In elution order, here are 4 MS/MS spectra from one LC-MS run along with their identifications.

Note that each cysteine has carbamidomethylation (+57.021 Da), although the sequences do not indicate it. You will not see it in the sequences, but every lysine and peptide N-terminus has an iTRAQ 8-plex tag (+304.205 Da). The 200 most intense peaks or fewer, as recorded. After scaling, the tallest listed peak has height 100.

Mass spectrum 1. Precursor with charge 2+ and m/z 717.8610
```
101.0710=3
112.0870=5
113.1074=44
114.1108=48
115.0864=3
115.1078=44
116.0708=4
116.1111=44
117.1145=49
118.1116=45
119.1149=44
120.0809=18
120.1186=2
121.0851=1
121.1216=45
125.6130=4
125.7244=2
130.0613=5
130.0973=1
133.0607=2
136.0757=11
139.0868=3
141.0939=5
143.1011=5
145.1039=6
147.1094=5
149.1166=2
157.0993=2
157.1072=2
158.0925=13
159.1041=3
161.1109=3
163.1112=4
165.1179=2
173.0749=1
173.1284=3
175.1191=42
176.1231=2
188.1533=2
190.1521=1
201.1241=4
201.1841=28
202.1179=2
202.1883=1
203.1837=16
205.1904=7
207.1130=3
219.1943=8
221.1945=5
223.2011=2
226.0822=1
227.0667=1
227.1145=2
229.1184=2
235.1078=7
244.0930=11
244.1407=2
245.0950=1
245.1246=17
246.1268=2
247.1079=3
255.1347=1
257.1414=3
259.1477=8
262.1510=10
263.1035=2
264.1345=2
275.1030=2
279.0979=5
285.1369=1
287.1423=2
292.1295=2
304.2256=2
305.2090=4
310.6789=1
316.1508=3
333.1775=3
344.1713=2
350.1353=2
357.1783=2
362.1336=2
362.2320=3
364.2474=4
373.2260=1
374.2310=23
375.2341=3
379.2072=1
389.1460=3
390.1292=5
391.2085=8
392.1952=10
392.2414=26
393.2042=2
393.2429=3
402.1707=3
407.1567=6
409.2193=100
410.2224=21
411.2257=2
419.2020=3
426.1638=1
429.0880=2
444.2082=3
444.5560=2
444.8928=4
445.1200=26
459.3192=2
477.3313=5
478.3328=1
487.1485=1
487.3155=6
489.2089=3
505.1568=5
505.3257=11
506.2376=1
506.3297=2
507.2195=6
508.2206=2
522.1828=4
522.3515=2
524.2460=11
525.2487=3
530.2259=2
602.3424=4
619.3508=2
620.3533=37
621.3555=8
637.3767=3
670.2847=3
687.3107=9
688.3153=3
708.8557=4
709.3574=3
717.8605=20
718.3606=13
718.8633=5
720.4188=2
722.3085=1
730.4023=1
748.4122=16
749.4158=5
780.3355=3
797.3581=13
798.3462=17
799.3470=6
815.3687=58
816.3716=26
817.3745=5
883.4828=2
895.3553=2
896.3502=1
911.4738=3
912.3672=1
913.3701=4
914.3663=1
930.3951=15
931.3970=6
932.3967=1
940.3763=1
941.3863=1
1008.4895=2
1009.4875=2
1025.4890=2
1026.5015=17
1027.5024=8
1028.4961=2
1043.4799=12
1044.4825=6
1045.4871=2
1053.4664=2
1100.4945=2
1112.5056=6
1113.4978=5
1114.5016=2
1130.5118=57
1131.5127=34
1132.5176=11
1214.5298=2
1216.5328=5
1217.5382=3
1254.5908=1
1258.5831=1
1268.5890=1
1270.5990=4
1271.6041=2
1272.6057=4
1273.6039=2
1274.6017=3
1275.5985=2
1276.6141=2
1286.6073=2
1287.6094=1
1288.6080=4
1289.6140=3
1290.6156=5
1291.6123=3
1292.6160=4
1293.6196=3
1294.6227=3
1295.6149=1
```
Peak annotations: 175.1191 y1 +R, 262.1510 y2 +S, 409.2193 y3 +F, 524.2460 y4 +D, 687.3107 y5 +Y, 815.3687 y6 +Q, 930.3951 y7 +D, 1043.4799 y8 +L, 392.2414 b1 +S, 505.3257 b2 +L, 620.3533 b3 +D, 748.4122 b4 +Q, 911.4738 b5 +Y, 1026.5015 b6 +D, 157.1072 y1-H2O, 158.0925 y1-NH3, 244.1407 y2-H2O, 245.1246 y2-NH3, 391.2085 y3-H2O, 392.1952 y3-NH3, 506.2376 y4-H2O, 507.2195 y4-NH3, 670.2847 y5-NH3, 797.3581 y6-H2O, 798.3462 y6-NH3, 913.3701 y7-NH3, 487.3155 b2-H2O, 602.3424 b3-H2O, 730.4023 b4-H2O, 1008.4895 b6-H2O, 364.2474 a1, 477.3313 a2, 720.4188 a4, 883.4828 a5, 708.8557 precursor-H2O++, 717.8605 precursor++, 201.1241 internal-LD-CO, 207.1130 internal-FS-CO, 229.1184 internal-LD, 235.1078 internal-FS, 244.0930 internal-DQ, 263.1035 internal-DF, 264.1345 internal-QY-CO, 279.0979 internal-YD, 292.1295 internal-QY, 350.1353 internal-DFS, 357.1783 internal-LDQ, 407.1567 internal-DQY, 426.1638 internal-YDF, 522.1828 internal-DQYD, 101.0710 Q immonium, 112.0870 R-NH3 immonium, 136.0757 Y immonium, 305.2090 cleaved tag, 113.1074 tag reporter, 114.1108 tag reporter, 115.1078 tag reporter, 116.1111 tag reporter, 117.1145 tag reporter, 118.1116 tag reporter, 119.1149 tag reporter, 120.1186 tag reporter, 121.1216 tag reporter, 176.1231 y1 isotope, 245.0950 internal-DQ isotope, 246.1268 y2-NH3 isotope, 393.2042 y3-NH3 isotope, 393.2429 b1 isotope, 410.2224 y3 isotope, 411.2257 y3 2nd isotope, 478.3328 a2 isotope, 506.3297 b2 isotope, 508.2206 y4-NH3 isotope, 525.2487 y4 isotope, 621.3555 b3 isotope, 688.3153 y5 isotope, 709.3574 precursor-H2O++ isotope, 718.3606 precursor++ isotope, 718.8633 precursor++ 2nd isotope, 749.4158 b4 isotope, 799.3470 y6-NH3 isotope, 816.3716 y6 isotope, 817.3745 y6 2nd isotope, 914.3663 y7-NH3 isotope, 931.3970 y7 isotope, 932.3967 y7 2nd isotope, 1009.4875 b6-H2O isotope, 1027.5024 b6 isotope, 1028.4961 b6 2nd isotope, 1044.4825 y8 isotope, 1045.4871 y8 2nd isotope
Putative peptide: SLDQYDFSR 0.99
Backbone bonds with an ion: 8 of 8

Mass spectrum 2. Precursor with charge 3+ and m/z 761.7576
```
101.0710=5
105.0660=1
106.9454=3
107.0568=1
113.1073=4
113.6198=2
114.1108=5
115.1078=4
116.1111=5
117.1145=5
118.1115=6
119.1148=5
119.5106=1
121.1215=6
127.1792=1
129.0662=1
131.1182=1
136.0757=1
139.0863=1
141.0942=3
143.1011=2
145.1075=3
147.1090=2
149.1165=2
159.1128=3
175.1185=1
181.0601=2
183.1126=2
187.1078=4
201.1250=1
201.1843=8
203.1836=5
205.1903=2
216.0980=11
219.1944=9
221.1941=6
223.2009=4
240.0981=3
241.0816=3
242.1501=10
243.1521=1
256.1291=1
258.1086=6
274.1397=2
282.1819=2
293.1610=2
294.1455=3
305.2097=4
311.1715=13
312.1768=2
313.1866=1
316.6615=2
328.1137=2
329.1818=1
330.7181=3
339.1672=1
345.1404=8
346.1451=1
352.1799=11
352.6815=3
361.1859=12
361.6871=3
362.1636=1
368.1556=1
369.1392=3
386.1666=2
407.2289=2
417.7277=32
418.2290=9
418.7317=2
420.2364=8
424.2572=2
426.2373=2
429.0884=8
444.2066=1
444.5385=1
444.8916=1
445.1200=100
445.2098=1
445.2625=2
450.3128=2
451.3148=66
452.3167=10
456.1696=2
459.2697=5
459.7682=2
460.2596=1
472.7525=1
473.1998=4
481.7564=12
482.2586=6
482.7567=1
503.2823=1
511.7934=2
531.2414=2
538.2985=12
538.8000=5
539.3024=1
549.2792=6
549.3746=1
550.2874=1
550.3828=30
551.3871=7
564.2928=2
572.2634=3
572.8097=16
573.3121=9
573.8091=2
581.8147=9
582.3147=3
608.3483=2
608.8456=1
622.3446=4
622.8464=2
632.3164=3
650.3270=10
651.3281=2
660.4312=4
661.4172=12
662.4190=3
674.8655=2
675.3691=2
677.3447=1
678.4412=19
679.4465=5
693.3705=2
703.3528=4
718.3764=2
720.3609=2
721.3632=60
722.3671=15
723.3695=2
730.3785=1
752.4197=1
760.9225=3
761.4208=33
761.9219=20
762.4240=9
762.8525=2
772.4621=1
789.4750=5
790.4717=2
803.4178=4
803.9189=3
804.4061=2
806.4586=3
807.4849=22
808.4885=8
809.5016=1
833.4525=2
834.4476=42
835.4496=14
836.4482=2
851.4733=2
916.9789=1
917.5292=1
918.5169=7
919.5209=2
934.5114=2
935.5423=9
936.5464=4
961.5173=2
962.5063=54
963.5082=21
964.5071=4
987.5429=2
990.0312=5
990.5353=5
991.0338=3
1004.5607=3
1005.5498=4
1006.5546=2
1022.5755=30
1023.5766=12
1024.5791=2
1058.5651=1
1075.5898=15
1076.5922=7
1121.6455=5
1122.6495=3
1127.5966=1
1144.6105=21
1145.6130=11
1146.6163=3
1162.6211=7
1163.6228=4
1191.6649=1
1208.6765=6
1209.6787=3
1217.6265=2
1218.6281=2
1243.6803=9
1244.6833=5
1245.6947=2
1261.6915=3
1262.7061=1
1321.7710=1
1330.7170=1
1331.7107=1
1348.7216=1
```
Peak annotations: 451.3148 y1 +K, 550.3828 y2 +V, 678.4412 y3 +Q, 807.4849 y4 +E, 935.5423 y5 +Q, 1022.5755 y6 +S, 511.7934 y6++, 1121.6455 y7 +V, 1208.6765 y8 +S, 420.2364 b1 +D, 549.2792 b2 +E, 650.3270 b3 +T, 721.3632 b4 +A, 834.4476 b5 +L, 962.5063 b6 +Q, 1075.5898 b7 +L, 1162.6211 b8 +S, 1261.6915 b9 +V, 1348.7216 b10 +S, 660.4312 y3-H2O, 661.4172 y3-NH3, 789.4750 y4-H2O, 917.5292 y5-H2O, 918.5169 y5-NH3, 459.2697 y5-H2O++, 1004.5607 y6-H2O, 1005.5498 y6-NH3, 503.2823 y6-NH3++, 632.3164 b3-H2O, 703.3528 b4-H2O, 1058.5651 b7-NH3, 1144.6105 b8-H2O, 1243.6803 b9-H2O, 1330.7170 b10-H2O, 693.3705 a4, 806.4586 a5, 934.5114 a6, 159.1128 internal-SV-CO, 183.1126 internal-LS-H2O, 187.1078 internal-SV, 201.1250 internal-LS, 216.0980 internal-SQ, 240.0981 internal-QE-H2O, 242.1501 internal-LQ, 256.1291 internal-SVS-H2O, 258.1086 internal-QE, 274.1397 internal-SVS, 311.1715 internal-QLS-H2O, 313.1866 internal-ALQ, 329.1818 internal-QLS, 345.1404 internal-SQE, 368.1556 internal-QEQ-H2O, 386.1666 internal-QEQ, 444.2066 internal-VSQE, 473.1998 internal-SQEQ, 101.0710 Q immonium, 305.2097 cleaved tag, 113.1073 tag reporter, 114.1108 tag reporter, 115.1078 tag reporter, 116.1111 tag reporter, 117.1145 tag reporter, 118.1115 tag reporter, 119.1148 tag reporter, 121.1215 tag reporter, 243.1521 internal-LQ isotope, 312.1768 internal-QLS-H2O isotope, 346.1451 internal-SQE isotope, 452.3167 y1 isotope, 459.7682 y5-H2O++ isotope, 550.2874 b2 isotope, 551.3871 y2 isotope, 651.3281 b3 isotope, 662.4190 y3-NH3 isotope, 679.4465 y3 isotope, 722.3671 b4 isotope, 723.3695 b4 2nd isotope, 790.4717 y4-H2O isotope, 808.4885 y4 isotope, 809.5016 y4 2nd isotope, 835.4496 b5 isotope, 836.4482 b5 2nd isotope, 919.5209 y5-NH3 isotope, 936.5464 y5 isotope, 963.5082 b6 isotope, 964.5071 b6 2nd isotope, 1006.5546 y6-NH3 isotope, 1023.5766 y6 isotope, 1024.5791 y6 2nd isotope, 1076.5922 b7 isotope, 1122.6495 y7 isotope, 1145.6130 b8-H2O isotope, 1146.6163 b8-H2O 2nd isotope, 1163.6228 b8 isotope, 1209.6787 y8 isotope, 1244.6833 b9-H2O isotope, 1245.6947 b9-H2O 2nd isotope, 1262.7061 b9 isotope, 1331.7107 b10-H2O isotope
Putative peptide: DETALQLSVSQEQVK 0.99
Backbone bonds with an ion: 14 of 14

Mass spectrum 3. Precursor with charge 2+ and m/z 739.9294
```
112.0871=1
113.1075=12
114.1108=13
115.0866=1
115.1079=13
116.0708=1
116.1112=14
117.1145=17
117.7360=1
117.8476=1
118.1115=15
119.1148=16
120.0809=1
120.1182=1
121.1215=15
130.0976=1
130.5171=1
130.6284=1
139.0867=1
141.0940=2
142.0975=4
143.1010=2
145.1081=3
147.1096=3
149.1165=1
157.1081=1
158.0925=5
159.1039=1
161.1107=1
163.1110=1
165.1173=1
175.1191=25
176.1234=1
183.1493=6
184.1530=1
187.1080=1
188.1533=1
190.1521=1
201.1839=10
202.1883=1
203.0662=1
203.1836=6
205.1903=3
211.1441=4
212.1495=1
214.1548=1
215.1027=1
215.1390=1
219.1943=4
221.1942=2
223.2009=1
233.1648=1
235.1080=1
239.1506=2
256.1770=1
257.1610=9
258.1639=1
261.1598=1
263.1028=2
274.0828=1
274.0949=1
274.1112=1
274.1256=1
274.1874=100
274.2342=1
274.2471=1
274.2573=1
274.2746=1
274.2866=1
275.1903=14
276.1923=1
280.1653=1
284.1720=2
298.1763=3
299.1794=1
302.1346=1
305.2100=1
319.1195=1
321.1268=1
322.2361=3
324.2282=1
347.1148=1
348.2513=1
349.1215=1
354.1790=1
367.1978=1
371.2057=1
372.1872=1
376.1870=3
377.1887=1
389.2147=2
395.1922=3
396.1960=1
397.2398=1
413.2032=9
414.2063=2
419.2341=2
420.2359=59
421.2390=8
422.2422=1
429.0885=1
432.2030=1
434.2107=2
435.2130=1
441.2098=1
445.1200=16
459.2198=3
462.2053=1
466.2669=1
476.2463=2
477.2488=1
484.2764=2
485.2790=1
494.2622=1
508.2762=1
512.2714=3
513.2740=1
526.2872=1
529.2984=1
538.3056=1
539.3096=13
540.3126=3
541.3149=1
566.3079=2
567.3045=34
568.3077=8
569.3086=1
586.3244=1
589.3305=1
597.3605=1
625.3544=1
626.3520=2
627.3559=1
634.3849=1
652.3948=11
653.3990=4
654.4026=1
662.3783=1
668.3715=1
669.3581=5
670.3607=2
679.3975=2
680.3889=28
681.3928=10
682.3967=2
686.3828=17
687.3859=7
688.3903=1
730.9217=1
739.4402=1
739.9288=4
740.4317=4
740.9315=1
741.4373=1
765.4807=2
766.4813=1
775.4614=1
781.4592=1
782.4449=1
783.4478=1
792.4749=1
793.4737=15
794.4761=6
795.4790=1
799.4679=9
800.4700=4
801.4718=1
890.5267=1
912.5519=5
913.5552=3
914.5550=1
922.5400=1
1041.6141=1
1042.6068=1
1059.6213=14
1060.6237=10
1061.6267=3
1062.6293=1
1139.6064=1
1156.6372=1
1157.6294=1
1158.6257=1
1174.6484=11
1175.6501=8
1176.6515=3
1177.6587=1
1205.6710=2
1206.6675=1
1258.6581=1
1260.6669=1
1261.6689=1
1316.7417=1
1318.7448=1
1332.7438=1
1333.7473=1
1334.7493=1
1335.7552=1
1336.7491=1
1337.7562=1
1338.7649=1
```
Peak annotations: 175.1191 y1 +R, 274.1874 y2 +V, 389.2147 y3 +D, 476.2463 y4 +S, 589.3305 y5 +I, 686.3828 y6 +P, 799.4679 y7 +L, 912.5519 y8 +I, 1059.6213 y9 +F, 420.2359 b1 +D, 567.3045 b2 +F, 680.3889 b3 +I, 793.4737 b4 +L, 890.5267 b5 +P, 1205.6710 b8 +ISD, 157.1081 y1-H2O, 158.0925 y1-NH3, 256.1770 y2-H2O, 257.1610 y2-NH3, 371.2057 y3-H2O, 372.1872 y3-NH3, 459.2198 y4-NH3, 668.3715 y6-H2O, 669.3581 y6-NH3, 781.4592 y7-H2O, 782.4449 y7-NH3, 1041.6141 y9-H2O, 662.3783 b3-H2O, 775.4614 b4-H2O, 539.3096 a2, 652.3948 a3, 765.4807 a4, 730.9217 precursor-H2O++, 739.9288 precursor++, 183.1493 internal-LP-CO, 187.1080 internal-DV-CO, 203.0662 internal-SD, 211.1441 internal-LP, 215.1027 internal-DV, 233.1648 internal-FI-CO, 261.1598 internal-FI, 280.1653 internal-PIS-H2O, 298.1763 internal-PIS, 302.1346 internal-SDV, 324.2282 internal-ILP, 413.2032 internal-PISD, 512.2714 internal-PISDV, 112.0871 R-NH3 immonium, 305.2100 cleaved tag, 113.1075 tag reporter, 114.1108 tag reporter, 115.1079 tag reporter, 116.1112 tag reporter, 117.1145 tag reporter, 118.1115 tag reporter, 119.1148 tag reporter, 120.1182 tag reporter, 121.1215 tag reporter, 176.1234 y1 isotope, 184.1530 internal-LP-CO isotope, 212.1495 internal-LP isotope, 258.1639 y2-NH3 isotope, 299.1794 internal-PIS isotope, 414.2063 internal-PISD isotope, 421.2390 b1 isotope, 422.2422 b1 2nd isotope, 477.2488 y4 isotope, 513.2740 internal-PISDV isotope, 540.3126 a2 isotope, 541.3149 a2 2nd isotope, 568.3077 b2 isotope, 569.3086 b2 2nd isotope, 653.3990 a3 isotope, 654.4026 a3 2nd isotope, 670.3607 y6-NH3 isotope, 681.3928 b3 isotope, 682.3967 b3 2nd isotope, 687.3859 y6 isotope, 688.3903 y6 2nd isotope, 740.4317 precursor++ isotope, 740.9315 precursor++ 2nd isotope, 741.4373 precursor++ 3rd isotope, 766.4813 a4 isotope, 783.4478 y7-NH3 isotope, 794.4761 b4 isotope, 795.4790 b4 2nd isotope, 800.4700 y7 isotope, 801.4718 y7 2nd isotope, 913.5552 y8 isotope, 914.5550 y8 2nd isotope, 1042.6068 y9-H2O isotope, 1060.6237 y9 isotope, 1061.6267 y9 2nd isotope, 1062.6293 y9 3rd isotope, 1206.6675 b8 isotope
Putative peptide: DFILPISDVR 0.99
Backbone bonds with an ion: 9 of 9

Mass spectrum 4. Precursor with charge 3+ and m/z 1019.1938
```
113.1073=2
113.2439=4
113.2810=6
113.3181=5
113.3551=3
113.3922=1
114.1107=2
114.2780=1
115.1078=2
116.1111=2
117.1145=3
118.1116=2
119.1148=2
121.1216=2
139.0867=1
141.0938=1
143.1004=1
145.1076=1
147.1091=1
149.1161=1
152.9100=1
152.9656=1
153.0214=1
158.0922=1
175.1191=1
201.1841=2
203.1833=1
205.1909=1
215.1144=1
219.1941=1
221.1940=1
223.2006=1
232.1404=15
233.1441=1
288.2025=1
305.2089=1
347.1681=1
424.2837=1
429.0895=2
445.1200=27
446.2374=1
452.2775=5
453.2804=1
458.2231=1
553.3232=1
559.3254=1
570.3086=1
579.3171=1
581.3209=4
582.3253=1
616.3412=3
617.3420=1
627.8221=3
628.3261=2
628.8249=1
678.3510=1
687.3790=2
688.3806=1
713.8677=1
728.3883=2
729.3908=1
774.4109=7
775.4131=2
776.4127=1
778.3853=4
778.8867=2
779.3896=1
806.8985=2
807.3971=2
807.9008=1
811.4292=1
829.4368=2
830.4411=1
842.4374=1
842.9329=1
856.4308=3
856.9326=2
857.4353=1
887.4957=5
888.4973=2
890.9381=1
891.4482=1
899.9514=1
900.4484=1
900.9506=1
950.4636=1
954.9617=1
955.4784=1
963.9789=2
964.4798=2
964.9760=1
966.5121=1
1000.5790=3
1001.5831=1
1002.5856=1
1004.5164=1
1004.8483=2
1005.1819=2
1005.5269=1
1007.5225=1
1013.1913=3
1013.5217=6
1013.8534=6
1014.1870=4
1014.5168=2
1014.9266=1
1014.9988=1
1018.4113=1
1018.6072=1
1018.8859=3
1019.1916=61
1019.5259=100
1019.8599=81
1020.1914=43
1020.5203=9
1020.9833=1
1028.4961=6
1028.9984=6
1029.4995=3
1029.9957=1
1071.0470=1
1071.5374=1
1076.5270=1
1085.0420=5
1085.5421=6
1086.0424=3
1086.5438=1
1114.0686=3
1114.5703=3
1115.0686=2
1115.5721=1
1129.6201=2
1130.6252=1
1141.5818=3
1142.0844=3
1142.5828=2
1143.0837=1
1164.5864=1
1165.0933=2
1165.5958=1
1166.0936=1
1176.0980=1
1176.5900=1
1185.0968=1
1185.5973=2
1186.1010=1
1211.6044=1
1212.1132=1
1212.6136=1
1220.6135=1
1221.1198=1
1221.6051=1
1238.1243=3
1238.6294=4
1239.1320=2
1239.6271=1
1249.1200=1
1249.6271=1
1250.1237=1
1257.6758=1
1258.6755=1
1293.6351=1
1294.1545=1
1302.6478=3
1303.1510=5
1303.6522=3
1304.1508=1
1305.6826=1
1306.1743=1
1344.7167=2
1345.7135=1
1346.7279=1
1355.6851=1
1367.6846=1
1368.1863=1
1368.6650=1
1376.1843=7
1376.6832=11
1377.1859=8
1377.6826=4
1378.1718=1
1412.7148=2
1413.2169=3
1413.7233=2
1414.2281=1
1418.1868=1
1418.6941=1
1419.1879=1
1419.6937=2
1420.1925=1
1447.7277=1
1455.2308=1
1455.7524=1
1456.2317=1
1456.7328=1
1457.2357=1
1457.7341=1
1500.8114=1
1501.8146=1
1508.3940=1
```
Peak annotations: 175.1191 y1 +R, 232.1404 y2 +G, 347.1681 y3 +D, 446.2374 y4 +V, 559.3254 y5 +L, 616.3412 y6 +G, 687.3790 y7 +A, 774.4109 y8 +S, 887.4957 y9 +I, 1000.5790 y10 +L, 1129.6201 y11 +E, 1257.6758 y12 +Q, 1344.7167 y13 +S, 1500.8114 y15 +GV, 1114.0686 y22++, 1164.5864 y23++ +T, 1238.1243 y24++ +F, 1302.6478 y25++ +E, 452.2775 b1 +F, 581.3209 b2 +E, 728.3883 b3 +F, 829.4368 b4 +T, 570.3086 b7++ +PGR, 627.8221 b8++ +D, 1355.6851 b9 +T, 678.3510 b9++, 713.8677 b10++ +A, 778.3853 b11++ +E, 806.8985 b12++ +G, 856.4308 b13++ +V, 899.9514 b14++ +S, 963.9789 b15++ +Q, 1028.4961 b16++ +E, 1085.0420 b17++ +L, 1141.5818 b18++ +I, 1185.0968 b19++ +S, 1220.6135 b20++ +A, 1249.1200 b21++ +G, 1305.6826 b22++ +L, 1412.7148 b24++ +VD, 158.0922 y1-NH3, 215.1144 y2-NH3, 842.4374 y17-NH3++, 950.4636 y19-NH3++, 1293.6351 y25-H2O++, 1294.1545 y25-NH3++, 811.4292 b4-H2O, 890.9381 b14-H2O++, 954.9617 b15-H2O++, 955.4784 b15-NH3++, 1076.5270 b17-NH3++, 1176.0980 b19-H2O++, 1176.5900 b19-NH3++, 1211.6044 b20-H2O++, 424.2837 a1, 553.3232 a2, 1013.1913 precursor-H2O+++, 1019.1916 precursor+++, 458.2231 internal-SQEL, 305.2089 cleaved tag, 113.1073 tag reporter, 114.1107 tag reporter, 115.1078 tag reporter, 116.1111 tag reporter, 117.1145 tag reporter, 118.1116 tag reporter, 119.1148 tag reporter, 121.1216 tag reporter, 233.1441 y2 isotope, 453.2804 b1 isotope, 582.3253 b2 isotope, 617.3420 y6 isotope, 628.3261 b8++ isotope, 628.8249 b8++ 2nd isotope, 688.3806 y7 isotope, 729.3908 b3 isotope, 775.4131 y8 isotope, 776.4127 y8 2nd isotope, 778.8867 b11++ isotope, 779.3896 b11++ 2nd isotope, 807.3971 b12++ isotope, 807.9008 b12++ 2nd isotope, 830.4411 b4 isotope, 842.9329 y17-NH3++ isotope, 856.9326 b13++ isotope, 857.4353 b13++ 2nd isotope, 888.4973 y9 isotope, 891.4482 b14-H2O++ isotope, 900.4484 b14++ isotope, 900.9506 b14++ 2nd isotope, 964.4798 b15++ isotope, 964.9760 b15++ 2nd isotope, 1001.5831 y10 isotope, 1002.5856 y10 2nd isotope, 1013.5217 precursor-H2O+++ isotope, 1013.8534 precursor-H2O+++ 2nd isotope, 1014.1870 precursor-H2O+++ 3rd isotope, 1019.5259 precursor+++ isotope, 1019.8599 precursor+++ 2nd isotope, 1020.1914 precursor+++ 3rd isotope, 1028.9984 b16++ isotope, 1029.4995 b16++ 2nd isotope, 1029.9957 b16++ 3rd isotope, 1085.5421 b17++ isotope, 1086.0424 b17++ 2nd isotope, 1086.5438 b17++ 3rd isotope, 1114.5703 y22++ isotope, 1115.0686 y22++ 2nd isotope, 1115.5721 y22++ 3rd isotope, 1130.6252 y11 isotope, 1142.0844 b18++ isotope, 1142.5828 b18++ 2nd isotope, 1143.0837 b18++ 3rd isotope, 1165.0933 y23++ isotope, 1165.5958 y23++ 2nd isotope, 1166.0936 y23++ 3rd isotope, 1185.5973 b19++ isotope, 1186.1010 b19++ 2nd isotope, 1212.1132 b20-H2O++ isotope, 1212.6136 b20-H2O++ 2nd isotope, 1221.1198 b20++ isotope, 1221.6051 b20++ 2nd isotope, 1238.6294 y24++ isotope, 1239.1320 y24++ 2nd isotope, 1239.6271 y24++ 3rd isotope, 1249.6271 b21++ isotope, 1250.1237 b21++ 2nd isotope, 1258.6755 y12 isotope, 1303.1510 y25++ isotope, 1303.6522 y25++ 2nd isotope, 1304.1508 y25++ 3rd isotope, 1306.1743 b22++ isotope, 1345.7135 y13 isotope, 1346.7279 y13 2nd isotope, 1413.2169 b24++ isotope, 1413.7233 b24++ 2nd isotope, 1414.2281 b24++ 3rd isotope, 1501.8146 y15 isotope
Putative peptide: FEFTPGRDTAEGVSQELISAGLVDGR 0.99
Backbone bonds with an ion: 23 of 25

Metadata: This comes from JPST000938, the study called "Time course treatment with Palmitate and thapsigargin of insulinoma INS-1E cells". The sample was obtained from Rattus rattus. Rat INS-1E insulinoma cells were treated with palmitate or thapsigargin over a time course (0, 4, 16, 24 h) in biological duplicate, each set labelled with iTRAQ 8-plex. The study maps the beta-cell proteome response to lipotoxicity and ER stress. Conditions of this sample: material: INS-1E insulinoma cells; strain: INS-1E. Enzyme used for proteolysis: trypsin. Instrument and fragmentation method: LTQ Orbitrap Velos, HCD.